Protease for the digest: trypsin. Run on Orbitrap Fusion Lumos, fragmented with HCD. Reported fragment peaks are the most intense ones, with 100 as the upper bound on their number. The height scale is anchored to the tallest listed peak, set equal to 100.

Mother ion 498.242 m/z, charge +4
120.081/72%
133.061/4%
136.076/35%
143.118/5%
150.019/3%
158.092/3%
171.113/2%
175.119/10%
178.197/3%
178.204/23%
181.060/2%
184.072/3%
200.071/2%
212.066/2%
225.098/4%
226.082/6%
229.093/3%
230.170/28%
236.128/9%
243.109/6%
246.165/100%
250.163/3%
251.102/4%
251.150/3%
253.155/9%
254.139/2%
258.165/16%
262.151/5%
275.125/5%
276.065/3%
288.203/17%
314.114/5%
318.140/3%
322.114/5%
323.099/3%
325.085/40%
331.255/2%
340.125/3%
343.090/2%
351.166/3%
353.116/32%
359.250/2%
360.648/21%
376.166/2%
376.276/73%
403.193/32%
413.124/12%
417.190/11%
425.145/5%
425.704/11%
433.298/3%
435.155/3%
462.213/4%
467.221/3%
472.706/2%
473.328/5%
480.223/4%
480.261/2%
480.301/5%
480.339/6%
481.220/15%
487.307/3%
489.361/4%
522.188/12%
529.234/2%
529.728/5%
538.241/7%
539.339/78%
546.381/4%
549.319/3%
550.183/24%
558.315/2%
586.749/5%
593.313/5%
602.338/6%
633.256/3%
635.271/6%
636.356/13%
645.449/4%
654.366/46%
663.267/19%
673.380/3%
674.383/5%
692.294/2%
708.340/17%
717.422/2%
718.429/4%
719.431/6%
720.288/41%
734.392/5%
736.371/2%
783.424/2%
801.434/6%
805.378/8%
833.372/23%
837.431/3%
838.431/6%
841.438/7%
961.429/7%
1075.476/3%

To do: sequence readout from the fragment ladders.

Neutral precursor mass: 1988.939 Da, from m/z 498.242 at charge 4+.

Reading from the C-terminal end, the y series starts at water plus a proton (19.018):
y1 376.276: +357.258 = K(+229.16)
y2 539.339: +163.063 = Y
y3 654.366: +115.027 = D
y4 801.434: +147.068 = F
Delta mass, final y ion to intact peptide (MH+): 1188.51 = a gap of unknown composition

Reading from the N-terminal end, the b series starts at a proton (1.007):
b2 276.065: +275.058 = a gap consistent with C(+57.02) + D
b3 413.124: +137.059 = H
b4 550.183: +137.059 = H
b5 663.267: +113.084 = L/I
b6 720.288: +57.021 = G
b7 833.372: +113.084 = L/I
b8 961.429: +128.057 = Q
b9 1075.476: +114.047 = N

The complement of y 801.434 lies 114.04 from b 1075.476: N

Putting the steps together: [gap 275.058]HHLGLQNNFDYK[TMT6plex]. This is not a full sequence. L stands for leucine or isoleucine, which have the same mass.

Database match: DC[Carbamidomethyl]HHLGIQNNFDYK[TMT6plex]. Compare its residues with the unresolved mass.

- DC[Carbamidomethyl]: calculated 275.058, observed 275.058
Its calculated mass is 1988.937 Da, and the precursor gives 1988.939.

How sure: secure
Assignments:
mz,ion
120.081,imm(F)
136.076,imm(Y)
143.118,internal LG-CO
171.113,internal LG
229.093,internal NN
230.170,intact tag
243.109,internal QN
251.150,internal HL
275.125,internal HH
276.065,b2
359.250,y1-NH3
360.648,b6++
376.276,y1
413.124,b3
417.190,b7++
435.155,internal C[Carbamidomethyl]HH
472.706,b8-NH3++
481.220,b8++
522.188,a4
529.234,b9-H2O++
529.728,b9-NH3++
538.241,b9++
539.339,y2
550.183,b4
586.749,b10-NH3++
635.271,a5
636.356,y3-H2O
654.366,y3
663.267,b5
692.294,a6
720.288,b6
783.424,y4-H2O
801.434,y4
805.378,a7
833.372,b7
961.429,b8
1075.476,b9